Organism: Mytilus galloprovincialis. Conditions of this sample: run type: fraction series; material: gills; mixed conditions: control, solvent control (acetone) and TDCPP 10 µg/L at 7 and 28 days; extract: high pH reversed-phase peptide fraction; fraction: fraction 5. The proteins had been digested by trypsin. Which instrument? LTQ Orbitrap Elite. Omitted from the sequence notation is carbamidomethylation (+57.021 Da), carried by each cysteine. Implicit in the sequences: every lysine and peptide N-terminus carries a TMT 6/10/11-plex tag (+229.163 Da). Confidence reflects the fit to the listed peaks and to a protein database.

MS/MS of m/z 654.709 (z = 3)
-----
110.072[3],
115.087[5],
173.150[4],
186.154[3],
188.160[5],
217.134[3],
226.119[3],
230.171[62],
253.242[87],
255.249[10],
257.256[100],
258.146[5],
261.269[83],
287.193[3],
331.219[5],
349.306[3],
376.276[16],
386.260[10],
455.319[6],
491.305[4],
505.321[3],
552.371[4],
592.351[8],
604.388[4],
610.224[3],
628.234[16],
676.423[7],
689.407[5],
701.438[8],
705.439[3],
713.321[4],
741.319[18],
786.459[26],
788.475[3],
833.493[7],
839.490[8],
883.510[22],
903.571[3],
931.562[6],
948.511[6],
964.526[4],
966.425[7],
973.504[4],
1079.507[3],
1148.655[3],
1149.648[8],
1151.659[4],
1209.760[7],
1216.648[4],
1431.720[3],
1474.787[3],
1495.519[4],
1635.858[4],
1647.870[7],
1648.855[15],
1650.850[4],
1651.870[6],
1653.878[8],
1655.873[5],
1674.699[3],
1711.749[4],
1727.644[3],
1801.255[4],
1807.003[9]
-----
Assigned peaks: 376.276 -> y1 | 491.305 -> y2 | 592.351 -> y3 | 705.439 -> y4 | 833.493 -> y5 | 948.511 -> y6 | 331.219 -> b1 | 230.171 -> cleaved tag
Sequence: TYYKDQITDK
ID confidence: fairly confident
Other contenders: none found
Formula: C81[13C]12H147N16[15N]3O26; Intensity explained: 16%; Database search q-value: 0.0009; Protein match: Opine dehydrogenase domain-containing protein (MGAL_10B022200, A0A8B6EE00); Location: 288-297; Protein's organism: Mytilus galloprovincialis; Neutral mass: 1961.105 Da; Order not shown by the fragments: Y2-K4